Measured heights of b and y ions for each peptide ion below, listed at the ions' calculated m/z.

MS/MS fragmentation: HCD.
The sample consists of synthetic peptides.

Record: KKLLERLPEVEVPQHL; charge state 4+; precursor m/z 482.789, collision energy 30
129.102 80 b2^2
132.102 50 y1
247.640 280 y4^2
257.197 30 b2
269.161 350 y2
297.174 20 y5^2
369.901 40 b9^3
397.219 30 y3
441.300 30 b7^2
445.938 10 b11^3
489.827 20 b8^2
494.272 659 y4
554.348 490 b9^2
593.341 110 y5
603.882 500 b10^2
668.403 999 b11^2
717.938 60 b12^2
722.383 30 y6
881.593 10 b7

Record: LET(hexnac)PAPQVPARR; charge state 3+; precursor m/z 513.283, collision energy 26
175.119 80 y1
243.134 320 b2
412.248 100 y7^2
447.767 50 y8^2
496.293 999 y9^2
499.310 50 y4
648.357 50 y10^2
823.490 30 y7
991.580 30 y9

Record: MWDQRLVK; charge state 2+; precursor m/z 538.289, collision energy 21
147.113 709 y1
246.181 170 y2
318.127 420 b2
359.265 70 y3
415.703 170 b6^2
433.154 370 b3
465.237 230 b7^2
472.769 250 y7^2
515.366 80 y4
643.425 509 y5
717.314 70 b5
758.452 759 y6
830.398 240 b6
929.466 999 b7
944.531 270 y7

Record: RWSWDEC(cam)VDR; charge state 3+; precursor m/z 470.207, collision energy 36
175.119 989 y1
275.126 40 y4^2
290.146 569 y2
308.653 20 b4^2
343.188 240 b2
366.167 10 b5^2
389.214 899 y3
430.220 549 b3
549.245 999 y4
616.299 250 b4
678.288 410 y5
731.326 969 b5
793.315 220 y6
860.369 170 b6

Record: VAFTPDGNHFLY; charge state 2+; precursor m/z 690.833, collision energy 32
171.113 699 b2
182.081 150 y1
295.165 110 y2
318.181 350 b3
419.229 180 b4
442.234 20 y3
481.722 350 y8^2
532.246 50 y9^2
579.293 150 y4
693.336 20 y5
750.357 160 y6
865.384 120 y7
939.432 30 b9
962.437 999 y8
1063.484 210 y9
1086.500 30 b10
1210.553 120 y10
1281.590 60 y11

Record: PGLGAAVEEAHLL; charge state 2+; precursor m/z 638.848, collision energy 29
132.102 90 y1
155.081 330 b2
245.186 110 y2
268.166 260 b3
325.187 130 b4
382.245 150 y3
396.224 210 b5
453.282 90 y4
467.261 170 b6
516.759 999 b11^2
561.811 30 y11^2
566.330 120 b7
573.301 420 b12^2
582.325 180 y5
695.372 50 b8
711.367 190 y6
810.436 200 y7
824.415 80 b9
881.473 230 y8
895.452 230 b10
952.510 110 y9
1009.531 300 y10
1032.511 150 b11
1122.615 110 y11
1145.595 30 b12
1179.637 170 y12

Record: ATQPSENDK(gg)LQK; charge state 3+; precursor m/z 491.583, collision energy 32
147.113 220 y1
173.092 190 b2
275.171 140 y2
301.151 20 b3
373.214 10 y5^2
388.255 170 y3
430.235 20 y6^2
538.273 60 y8^2
586.799 999 y9^2
630.393 180 y4
745.420 120 y5
859.463 170 y6
988.506 140 y7
1075.538 310 y8
1172.591 80 y9

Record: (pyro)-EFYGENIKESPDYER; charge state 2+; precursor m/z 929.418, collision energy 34
175.119 380 y1
259.108 20 b2
304.162 90 y2
422.171 719 b3
467.225 889 y3
479.193 559 b4
512.241 170 y8^2
568.783 30 y9^2
582.252 70 y4
608.235 190 b5
625.804 80 y10^2
679.305 549 y5
690.326 30 y11^2
718.836 80 y12^2
722.278 100 b6
766.337 899 y6
800.368 60 y13^2
835.362 150 b7
895.379 829 y7
963.457 20 b8
1023.474 999 y8
1092.500 90 b9
1136.558 250 y9
1179.532 30 b10
1250.601 190 y10
1379.644 40 y11
1391.611 30 b12
1436.665 100 y12
1599.729 10 y13

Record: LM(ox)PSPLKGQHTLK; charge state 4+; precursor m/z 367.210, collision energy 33
147.113 999 y1
249.655 95 y4^2
260.197 380 y2
261.127 428 b2
341.210 190 y9^3
342.195 190 y6^2
361.245 333 y3
402.572 95 y11^3
406.243 428 y7^2
445.212 190 b4
462.785 190 y8^2
498.303 333 y4
511.311 666 y9^2
554.827 428 y10^2
603.354 48 y11^2
626.362 48 y5
683.383 951 y6
811.478 666 y7
924.562 238 y8

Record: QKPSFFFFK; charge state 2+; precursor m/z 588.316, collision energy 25
147.113 50 y1
257.161 20 b2
294.181 50 y2
441.246 40 b4
460.239 130 y7^2
524.287 40 y8^2
588.318 470 y4
735.386 30 y5
822.419 40 y6
919.471 999 y7

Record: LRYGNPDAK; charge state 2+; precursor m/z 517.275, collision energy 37
147.113 370 y1
218.150 529 y2
270.192 80 b2
302.664 60 b5^2
333.177 30 y3
351.190 30 b6^2
408.704 40 b7^2
430.230 80 y4
490.277 50 b4
544.273 20 y5
601.294 30 y6
604.320 609 b5
764.357 50 y7
816.400 999 b7
887.437 110 b8

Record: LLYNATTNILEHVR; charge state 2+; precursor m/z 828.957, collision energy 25
175.119 172 y1
227.175 310 b2
274.187 86 y2
390.239 86 b3
411.246 258 y3
504.282 86 b4
540.289 241 y4
575.319 138 b5
577.320 52 y10^2
634.341 276 y11^2
653.373 293 y5
676.366 17 b6
715.873 999 y12^2
766.457 103 y6
772.415 207 y13^2
777.414 52 b7
880.500 276 y7
891.457 52 b8
981.548 396 y8
1004.541 86 b9
1082.595 586 y9
1117.625 52 b10
1153.632 258 y10
1246.668 34 b11
1267.675 310 y11
1383.727 17 b12
1430.739 138 y12
1482.795 69 b13

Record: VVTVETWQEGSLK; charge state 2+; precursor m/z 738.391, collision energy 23
147.113 90 y1
199.144 819 b2
260.197 80 y2
300.192 509 b3
347.229 90 y3
399.260 170 b4
404.250 170 y4
474.743 10 y8^2
528.303 190 b5
533.293 190 y5
539.264 80 y9^2
588.798 80 y10^2
629.350 90 b6
639.322 629 y11^2
661.352 290 y6
688.856 90 y12^2
815.430 30 b7
847.431 420 y7
943.488 30 b8
948.479 669 y8
1072.531 20 b9
1077.521 999 y9
1129.552 20 b10
1176.589 320 y10
1216.584 10 b11
1277.637 859 y11
1376.706 20 y12